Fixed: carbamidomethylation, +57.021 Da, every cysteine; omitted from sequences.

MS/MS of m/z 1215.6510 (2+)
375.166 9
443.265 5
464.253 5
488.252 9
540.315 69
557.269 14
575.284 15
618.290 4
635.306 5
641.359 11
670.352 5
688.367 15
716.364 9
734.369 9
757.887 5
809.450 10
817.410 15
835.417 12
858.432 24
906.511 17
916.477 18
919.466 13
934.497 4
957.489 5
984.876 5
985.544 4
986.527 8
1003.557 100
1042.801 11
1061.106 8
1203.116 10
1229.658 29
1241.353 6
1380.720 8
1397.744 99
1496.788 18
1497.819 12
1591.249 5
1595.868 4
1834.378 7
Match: TVSFSAIEVVPAPEPPPATPPQAK - strong
Mods: none | Matched intensity: 73% | From protein: Histone-lysine N-methyltransferase SETD1A (SETD1A, O15047) | Taxon: Homo sapiens | Order not fixed by the main ion series: T1-E8, P11-A12, P13-E14, P17-A18, P21-K24
Fragment annotation:
375.166 9 none
443.265 5 y4
464.253 5 PPPAT internal
488.252 9 none
540.315 69 y5
557.269 14 none
575.284 15 b6-H2O
618.290 4 none
635.306 5 none
641.359 11 y6
670.352 5 none
688.367 15 b7-H2O
716.364 9 none
734.369 9 none
757.887 5 none
809.450 10 y8
817.410 15 b8-H2O
835.417 12 b8
858.432 24 none
906.511 17 y9
916.477 18 b9-H2O
919.466 13 none
934.497 4 b9
957.489 5 none
984.876 5 none
985.544 4 y10-H2O
986.527 8 y10-NH3
1003.557 100 y10
1042.801 11 none
1061.106 8 none
1203.116 10 none
1229.658 29 y12
1241.353 6 none
1380.720 8 y14-NH3
1397.744 99 y14
1496.788 18 y15
1497.819 12 none
1591.249 5 none
1595.868 4 y16
1834.378 7 none

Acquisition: This sample is of Homo sapiens origin. Enzyme: trypsin. The mass spectrometer used was Q Exactive HF, with HCD as the fragmentation method.